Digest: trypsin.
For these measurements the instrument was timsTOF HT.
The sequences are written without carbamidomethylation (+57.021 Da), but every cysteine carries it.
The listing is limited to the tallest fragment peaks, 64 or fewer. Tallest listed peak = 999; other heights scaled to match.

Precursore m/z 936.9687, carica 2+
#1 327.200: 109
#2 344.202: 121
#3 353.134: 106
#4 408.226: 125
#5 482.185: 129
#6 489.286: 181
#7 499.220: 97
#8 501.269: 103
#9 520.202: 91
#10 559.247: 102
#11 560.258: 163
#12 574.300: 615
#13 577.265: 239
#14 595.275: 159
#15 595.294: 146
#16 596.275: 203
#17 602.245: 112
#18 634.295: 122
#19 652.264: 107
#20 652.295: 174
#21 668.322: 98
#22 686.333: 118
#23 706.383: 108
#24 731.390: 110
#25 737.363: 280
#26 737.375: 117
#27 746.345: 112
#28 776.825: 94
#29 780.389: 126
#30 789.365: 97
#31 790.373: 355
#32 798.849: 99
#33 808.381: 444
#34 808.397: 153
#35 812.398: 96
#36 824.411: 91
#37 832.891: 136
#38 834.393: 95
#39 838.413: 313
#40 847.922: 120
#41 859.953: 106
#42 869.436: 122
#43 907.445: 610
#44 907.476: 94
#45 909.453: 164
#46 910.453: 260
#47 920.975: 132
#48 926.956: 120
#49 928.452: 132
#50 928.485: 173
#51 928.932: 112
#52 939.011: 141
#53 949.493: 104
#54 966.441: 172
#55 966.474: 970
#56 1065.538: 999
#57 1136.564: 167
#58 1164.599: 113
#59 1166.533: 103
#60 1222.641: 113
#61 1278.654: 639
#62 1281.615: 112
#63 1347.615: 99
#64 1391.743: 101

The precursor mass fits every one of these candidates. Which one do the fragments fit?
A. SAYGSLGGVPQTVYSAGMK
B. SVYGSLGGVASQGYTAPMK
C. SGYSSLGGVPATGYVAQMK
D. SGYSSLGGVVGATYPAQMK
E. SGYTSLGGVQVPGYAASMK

D = SGYSSLGGVVGATYPAQMK.

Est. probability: 99%
Fragment ions:
* 574.300 = y5
* 737.363 = y6
* 838.413 = y7
* 909.453 = y8
* 966.474 = y9
* 1065.538 = y10
* 1164.599 = y11
* 1278.654 = y13
* 1391.743 = y14
* 482.185 = b5
* 595.275 = b6
* 652.295 = b7
* 808.381 = b9
* 907.445 = b10
* 1136.564 = b13
* 577.265 = b6-H2O
* 634.295 = b7-H2O
* 790.373 = b9-H2O
* 1281.615 = b14-H2O
* 780.389 = a9
* 928.452 = precursor-NH3^2
* 327.200 = internal LGGV